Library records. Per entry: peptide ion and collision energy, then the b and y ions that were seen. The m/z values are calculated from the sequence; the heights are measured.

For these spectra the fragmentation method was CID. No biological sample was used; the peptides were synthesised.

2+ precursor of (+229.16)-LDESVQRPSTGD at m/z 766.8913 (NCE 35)
292.114 53 y3
343.254 173 b1
380.683 27 y7(2+)
458.281 999 b2
473.733 40 y9(2+)
476.199 240 y5
529.296 466 b7(2+)
538.254 53 y10(2+)
577.822 93 b8(2+)
587.324 426 b3
595.768 40 y11(2+)
621.338 160 b9(2+)
632.300 173 y6
671.862 133 b10(2+)
674.356 333 b4
700.373 746 b11(2+)
760.358 13 y7
773.424 266 b5
859.427 186 y8
901.483 373 b6
946.459 546 y9
1057.584 480 b7
1075.501 999 y10
1154.637 13 b8
1190.528 426 y11
1241.669 27 b9
1342.716 13 b10

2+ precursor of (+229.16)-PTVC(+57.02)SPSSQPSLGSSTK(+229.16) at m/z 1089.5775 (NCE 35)
376.276 60 y1
428.271 80 b2
477.323 50 y2
527.339 140 b3
564.355 70 y3
651.387 70 y4
687.370 230 b4
708.409 250 y5
746.396 100 y13(2+)
774.402 290 b5
821.493 100 y6
871.455 10 b6
908.525 60 y7
958.487 90 b7
1005.578 999 y8
1045.519 140 b8
1133.636 50 y9
1173.577 579 b9
1220.668 100 y10
1307.700 50 y11
1357.662 70 b11
1404.753 400 y12
1470.746 120 b12
1491.785 210 y13
1527.767 50 b13
1614.799 30 b14
1651.816 190 y14
1701.832 30 b15
1750.884 50 y15
1802.879 30 b16
1851.932 20 y16

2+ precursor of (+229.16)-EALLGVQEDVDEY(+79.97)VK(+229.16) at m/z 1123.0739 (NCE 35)
359.213 108 b1
376.276 567 y1
430.250 108 b2
475.344 81 y2
543.334 243 b3
588.773 54 y7(2+)
653.294 54 y8(2+)
656.418 270 b4
713.440 216 b5
717.324 81 y9(2+)
718.374 135 y3
766.858 108 y10(2+)
795.369 81 y11(2+)
812.508 270 b6
847.416 135 y4
908.453 54 y13(2+)
940.567 243 b7
943.971 162 y14(2+)
962.443 297 y5
1061.512 756 y6
1069.609 999 b8
1176.539 243 y7
1184.636 378 b9
1283.704 243 b10
1305.581 81 y8
1398.731 297 b11
1433.640 27 y9
1527.774 81 b12
1532.708 54 y10
1589.730 189 y11
1702.814 108 y12
1770.804 81 b13
1815.898 54 y13
1869.872 162 b14
1886.935 81 y14

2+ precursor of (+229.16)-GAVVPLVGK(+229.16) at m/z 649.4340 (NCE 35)
287.192 60 b1
358.229 220 b2
376.276 60 y1
433.297 290 y2
457.297 689 b3
532.366 130 y3
556.366 909 b4
653.418 10 b5
742.502 999 y5
766.502 90 b6
841.571 270 y6
865.571 120 b7
922.592 30 b8
940.639 110 y7
1011.676 30 y8

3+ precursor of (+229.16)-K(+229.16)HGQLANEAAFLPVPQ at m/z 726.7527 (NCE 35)
244.129 210 y2
440.250 100 y4
553.334 20 y5
668.891 10 b8(2+)
700.403 10 y6
704.409 10 b9(2+)
739.928 30 b10(2+)
813.462 100 b11(2+)
870.004 500 b12(2+)
918.530 20 b13(2+)
968.064 999 b14(2+)

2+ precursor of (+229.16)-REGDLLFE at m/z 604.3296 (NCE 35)
295.129 333 y2
344.185 999 b4(2+)
386.271 59 b1
400.727 250 b5(2+)
408.213 59 y3
457.269 535 b6(2+)
515.314 59 b2
521.297 107 y4
530.803 856 b7(2+)
572.335 714 b3
687.362 297 b4
693.345 24 y6
800.446 119 b5
822.388 24 y7
913.530 357 b6
1060.599 48 b7